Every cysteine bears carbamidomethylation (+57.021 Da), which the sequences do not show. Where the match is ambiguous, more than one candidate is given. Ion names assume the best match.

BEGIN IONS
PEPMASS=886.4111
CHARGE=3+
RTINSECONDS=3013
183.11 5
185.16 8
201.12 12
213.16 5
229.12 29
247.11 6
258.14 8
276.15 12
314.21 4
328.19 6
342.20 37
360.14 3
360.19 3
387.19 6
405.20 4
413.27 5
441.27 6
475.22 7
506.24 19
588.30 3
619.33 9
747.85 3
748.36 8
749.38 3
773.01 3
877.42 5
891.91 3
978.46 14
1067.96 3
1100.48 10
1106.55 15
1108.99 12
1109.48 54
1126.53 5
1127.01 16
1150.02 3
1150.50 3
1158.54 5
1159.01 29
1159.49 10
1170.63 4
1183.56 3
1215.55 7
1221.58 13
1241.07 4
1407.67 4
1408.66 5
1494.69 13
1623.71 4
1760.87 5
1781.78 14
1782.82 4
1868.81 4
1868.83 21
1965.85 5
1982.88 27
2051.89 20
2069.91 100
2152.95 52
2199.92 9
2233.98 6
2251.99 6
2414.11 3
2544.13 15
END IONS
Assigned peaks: 185.16 = internal IV-CO, 201.12 = a_2, 213.16 = internal IV, 229.12 = b_2, 247.11 = internal VM(ox), 258.14 = y_2-H2O, 276.15 = y_2, 314.21 = a_3, 328.19 = internal DIV, 342.20 = b_3, 360.14 = internal TEE, 360.19 = internal IVM(ox), 387.19 = y_3-H2O, 405.20 = y_3, 413.27 = a_4, 441.27 = b_4, 475.22 = internal DIVM(ox), 506.24 = y_4, 588.30 = b_5, 619.33 = y_5, 747.85 = y_12++, 748.36 = y_6, 877.42 = y_7, 978.46 = y_8, 1106.55 = y_9, 1127.01 = b_20++, 1221.58 = y_10, 1407.67 = y_11, 1494.69 = y_12, 1781.78 = y_15, 1868.83 = y_16, 1965.85 = y_17-NH3, 1982.88 = y_17, 2051.89 = y_18-H2O, 2069.91 = y_18, 2152.95 = y_19-CH4SO, 2199.92 = y_19-NH3, 2544.13 = y_22
Assignment: IDIVM(ox)SNSGTESWDKTEEITEEK (99%)
Formula: C111H177N27O46S | Precursor mass error: +2.0 ppm | Matched intensity: 73% | Backbone bonds with an ion: 19 of 22 | Protein's organism: Sordaria macrospora | Observed mass: 2656.211 Da

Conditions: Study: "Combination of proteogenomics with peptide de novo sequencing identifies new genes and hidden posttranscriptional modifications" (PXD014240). Material from Sordaria macrospora was analysed. The sample: strain: R19027 (wild type); genotype: wild type; genome: PRJNA391581; material: mycelium; time: 7 days; medium: BMM liquid medium; method: trypsin digestion, pH 8. Proteolysis: trypsin.